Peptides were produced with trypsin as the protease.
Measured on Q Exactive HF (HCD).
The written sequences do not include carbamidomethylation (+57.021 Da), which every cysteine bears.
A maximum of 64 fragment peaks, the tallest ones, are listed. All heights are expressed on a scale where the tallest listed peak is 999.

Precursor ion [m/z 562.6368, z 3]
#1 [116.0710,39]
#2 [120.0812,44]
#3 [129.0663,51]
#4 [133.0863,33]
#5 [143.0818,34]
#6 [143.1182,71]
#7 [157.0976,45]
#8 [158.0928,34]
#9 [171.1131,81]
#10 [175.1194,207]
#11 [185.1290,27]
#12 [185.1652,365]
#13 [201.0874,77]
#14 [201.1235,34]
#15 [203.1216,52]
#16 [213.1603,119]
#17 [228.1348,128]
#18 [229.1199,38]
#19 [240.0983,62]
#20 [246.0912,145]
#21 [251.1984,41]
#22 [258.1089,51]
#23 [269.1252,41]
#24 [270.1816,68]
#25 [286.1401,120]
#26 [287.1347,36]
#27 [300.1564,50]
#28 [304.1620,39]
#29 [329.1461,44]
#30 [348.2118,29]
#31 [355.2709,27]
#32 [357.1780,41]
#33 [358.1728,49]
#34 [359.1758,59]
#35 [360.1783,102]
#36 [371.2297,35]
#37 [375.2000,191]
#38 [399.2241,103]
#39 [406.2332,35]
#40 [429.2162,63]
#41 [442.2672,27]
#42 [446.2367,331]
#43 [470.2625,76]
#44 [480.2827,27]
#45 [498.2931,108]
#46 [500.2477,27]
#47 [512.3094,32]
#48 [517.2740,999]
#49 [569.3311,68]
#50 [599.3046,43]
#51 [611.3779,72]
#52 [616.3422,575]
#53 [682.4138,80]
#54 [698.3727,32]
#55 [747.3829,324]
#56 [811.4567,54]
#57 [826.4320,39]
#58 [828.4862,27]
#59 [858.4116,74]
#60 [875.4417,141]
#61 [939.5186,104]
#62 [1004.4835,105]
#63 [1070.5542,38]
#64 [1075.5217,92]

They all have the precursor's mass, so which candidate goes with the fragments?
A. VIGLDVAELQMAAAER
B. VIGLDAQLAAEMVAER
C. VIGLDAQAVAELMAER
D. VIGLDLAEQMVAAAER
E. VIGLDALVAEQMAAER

Best fit: D
b and y ions with a match: 8 for A, 7 for B, 7 for C, 18 for D and 10 for E.

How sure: 99%
Peaks accounted for: 143.0818 int AA; 143.1182 int IG-CO; 158.0928 y1-NH3; 171.1131 int IG; 175.1194 y1; 185.1290 int LA; 185.1652 a2; 201.0874 int AE; 201.1235 int LD-CO; 213.1603 b2; 229.1199 int LD; 240.0983 int EQ-H2O; 258.1089 int EQ; 270.1816 b3; 286.1401 int GLD; 287.1347 y2-NH3; 300.1564 int DLA; 304.1620 y2; 329.1461 int AEQ; 358.1728 y3-NH3; 359.1758 int QMV; 375.2000 y3; 399.2241 int IGLD; 446.2367 y4; 480.2827 b5-H2O; 498.2931 b5; 500.2477 y5-NH3; 517.2740 y5; 611.3779 b6; 616.3422 y6; 682.4138 b7; 747.3829 y7; 811.4567 b8; 858.4116 y8-NH3; 875.4417 y8; 939.5186 b9; 1004.4835 y9; 1070.5542 b10; 1075.5217 y10